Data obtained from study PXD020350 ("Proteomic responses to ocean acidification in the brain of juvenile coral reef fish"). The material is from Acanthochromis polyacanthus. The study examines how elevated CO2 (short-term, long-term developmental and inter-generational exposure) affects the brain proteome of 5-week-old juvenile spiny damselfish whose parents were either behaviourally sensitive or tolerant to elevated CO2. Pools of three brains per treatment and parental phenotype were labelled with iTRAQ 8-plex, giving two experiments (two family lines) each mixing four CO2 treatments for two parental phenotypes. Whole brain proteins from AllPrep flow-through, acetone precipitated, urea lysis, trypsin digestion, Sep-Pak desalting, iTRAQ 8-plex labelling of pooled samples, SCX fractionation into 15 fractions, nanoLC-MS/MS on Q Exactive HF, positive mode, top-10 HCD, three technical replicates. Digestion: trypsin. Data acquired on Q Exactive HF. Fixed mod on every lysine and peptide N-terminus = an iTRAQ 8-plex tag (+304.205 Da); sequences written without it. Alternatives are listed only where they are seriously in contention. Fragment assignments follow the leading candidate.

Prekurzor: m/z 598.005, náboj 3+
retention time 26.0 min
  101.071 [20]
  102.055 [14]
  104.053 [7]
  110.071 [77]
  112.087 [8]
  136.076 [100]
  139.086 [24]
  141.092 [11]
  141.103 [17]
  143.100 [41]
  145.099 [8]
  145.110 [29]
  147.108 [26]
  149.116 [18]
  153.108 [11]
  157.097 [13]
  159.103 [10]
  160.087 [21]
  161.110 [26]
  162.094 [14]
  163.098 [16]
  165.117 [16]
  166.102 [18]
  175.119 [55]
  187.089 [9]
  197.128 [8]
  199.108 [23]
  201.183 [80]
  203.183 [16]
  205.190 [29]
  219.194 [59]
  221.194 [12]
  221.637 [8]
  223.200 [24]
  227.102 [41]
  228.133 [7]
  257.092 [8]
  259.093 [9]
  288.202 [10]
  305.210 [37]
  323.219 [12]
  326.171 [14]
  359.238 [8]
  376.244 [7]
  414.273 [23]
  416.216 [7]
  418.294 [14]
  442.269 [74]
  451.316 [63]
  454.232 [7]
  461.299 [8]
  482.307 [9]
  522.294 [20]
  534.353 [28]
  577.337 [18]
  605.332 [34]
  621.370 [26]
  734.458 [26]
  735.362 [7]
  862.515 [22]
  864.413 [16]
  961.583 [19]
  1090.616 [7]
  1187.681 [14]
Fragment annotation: 136.076 (Y immonium); 110.071 (H immonium); 442.269 (b1); 175.119 (y1); 305.210 (whole tag); 605.332 (b2); 734.458 (y6); 621.370 (y5); 414.273 (a1); 862.515 (y7); 522.294 (y4); 101.071 (Q immonium); 961.583 (y8); 577.337 (a2); 326.171 (int(PEV)); 102.055 (E immonium); 1187.681 (y10); 288.202 (y2); 221.637 (b1++); 359.238 (y3); 112.087 (R-NH3 immonium); 416.216 (b4++); 1090.616 (y9)
ID: HYPEVQLVYAIR
Match confidence: 99%
Modified residues: only the fixed ones
Molecular formula: C77[13C]7H130N21[15N]O21
Monoisotopic mass: 1790.9986 Da
Bonds covered: 11 of 11
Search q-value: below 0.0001
Measured neutral mass: 1790.993 Da